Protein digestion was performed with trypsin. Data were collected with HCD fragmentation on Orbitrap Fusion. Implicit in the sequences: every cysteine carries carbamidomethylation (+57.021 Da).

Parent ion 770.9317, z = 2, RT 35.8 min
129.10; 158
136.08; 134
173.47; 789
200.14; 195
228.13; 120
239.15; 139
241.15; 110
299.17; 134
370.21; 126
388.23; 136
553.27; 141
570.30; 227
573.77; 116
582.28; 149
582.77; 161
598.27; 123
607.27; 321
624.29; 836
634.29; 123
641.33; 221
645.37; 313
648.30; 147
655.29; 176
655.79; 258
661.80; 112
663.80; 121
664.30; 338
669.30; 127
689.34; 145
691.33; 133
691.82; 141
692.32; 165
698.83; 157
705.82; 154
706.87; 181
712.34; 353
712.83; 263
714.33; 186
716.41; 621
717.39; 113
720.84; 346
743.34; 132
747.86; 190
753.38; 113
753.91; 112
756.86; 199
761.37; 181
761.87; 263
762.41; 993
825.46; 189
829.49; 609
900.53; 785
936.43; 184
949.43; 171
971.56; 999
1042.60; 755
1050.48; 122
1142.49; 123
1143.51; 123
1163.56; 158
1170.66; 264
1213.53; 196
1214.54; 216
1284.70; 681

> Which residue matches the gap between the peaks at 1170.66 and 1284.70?
That is a gap of 114.04, so it matches asparagine (N) (residue mass 114.04).

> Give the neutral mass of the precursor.
Result 1539.849 Da; calc: (m/z − 1.00728) × 2.

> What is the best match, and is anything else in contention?
  KQNQAAALASAVAAAR: 99%

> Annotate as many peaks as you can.
388.23: y4
645.37: y7
716.41: y8
829.49: y9
900.53: y10
971.56: y11
1042.60: y12
1170.66: y13
1284.70: y14
570.30: b5
641.33: b6
825.46: b8
239.15: b2-H2O
553.27: b5-NH3
762.41: parent-NH3²⁺

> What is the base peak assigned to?
m/z: 971.56 | Ion: y11 | Description: the last 11 residues (AALASAVAAAR), charge 1+

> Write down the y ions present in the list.
y4, y7, y8, y9, y10, y11, y12, y13 and y14.

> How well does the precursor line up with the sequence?
With a calculated m/z of 770.9313, the error comes to +0.5 ppm.